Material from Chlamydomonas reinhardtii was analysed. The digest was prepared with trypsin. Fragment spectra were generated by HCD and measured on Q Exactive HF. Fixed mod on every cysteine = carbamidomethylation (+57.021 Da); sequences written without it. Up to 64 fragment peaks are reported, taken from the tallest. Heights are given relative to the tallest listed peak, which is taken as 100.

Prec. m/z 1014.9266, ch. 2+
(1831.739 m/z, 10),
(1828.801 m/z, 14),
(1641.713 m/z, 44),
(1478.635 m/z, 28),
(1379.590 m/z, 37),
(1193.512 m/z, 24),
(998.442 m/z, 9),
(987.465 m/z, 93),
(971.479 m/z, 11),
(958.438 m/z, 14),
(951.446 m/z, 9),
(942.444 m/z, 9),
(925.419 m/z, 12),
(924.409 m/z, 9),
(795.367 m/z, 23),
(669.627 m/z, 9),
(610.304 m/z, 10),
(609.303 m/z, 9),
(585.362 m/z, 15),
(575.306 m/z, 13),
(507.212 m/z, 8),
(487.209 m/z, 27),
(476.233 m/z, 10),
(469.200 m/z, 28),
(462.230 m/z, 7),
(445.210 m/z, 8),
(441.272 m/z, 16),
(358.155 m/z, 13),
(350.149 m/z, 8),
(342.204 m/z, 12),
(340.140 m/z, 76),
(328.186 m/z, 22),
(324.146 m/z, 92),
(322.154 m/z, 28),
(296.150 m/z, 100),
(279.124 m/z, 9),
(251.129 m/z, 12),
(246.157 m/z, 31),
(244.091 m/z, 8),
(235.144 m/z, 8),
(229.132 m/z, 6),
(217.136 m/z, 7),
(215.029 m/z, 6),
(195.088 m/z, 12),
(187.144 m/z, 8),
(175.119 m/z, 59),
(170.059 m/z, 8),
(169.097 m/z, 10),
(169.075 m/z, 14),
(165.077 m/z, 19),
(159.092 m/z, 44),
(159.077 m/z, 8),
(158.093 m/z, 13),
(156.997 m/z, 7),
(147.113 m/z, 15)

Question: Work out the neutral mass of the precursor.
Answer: From (m/z − 1.00728) × 2 we get 2027.839 Da.

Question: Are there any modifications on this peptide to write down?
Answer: The answer is yes: oxidation on M8.

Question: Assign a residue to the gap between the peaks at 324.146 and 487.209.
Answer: Observed difference: 163.063. Matching residue: tyrosine (Y). Residue mass: 163.063.

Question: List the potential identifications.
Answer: HWYVGEGM[Oxidation]EEGEFSEAR
Match confidence: very high, 99%

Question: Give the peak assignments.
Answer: 158.09 is y1-NH3 | 159.09 is imm(W) | 175.12 is y1 | 229.13 is y2-NH3 | 244.09 is GEG internal | 246.16 is y2 | 296.15 is a2 | 324.15 is b2 | 445.21 is y4-NH3 | 462.23 is y4 | 469.20 is b3-H2O | 487.21 is b3 | 609.30 is y5 | 795.37 is y7 | 924.41 is y8 | 1193.51 is y11-CH4SO | 1478.64 is y14-CH4SO | 1641.71 is y15-CH4SO

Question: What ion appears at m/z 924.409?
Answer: m/z 924.409: y8, the last 8 residues (EGEFSEAR), charge 1+.

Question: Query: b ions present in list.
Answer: b2 and b3.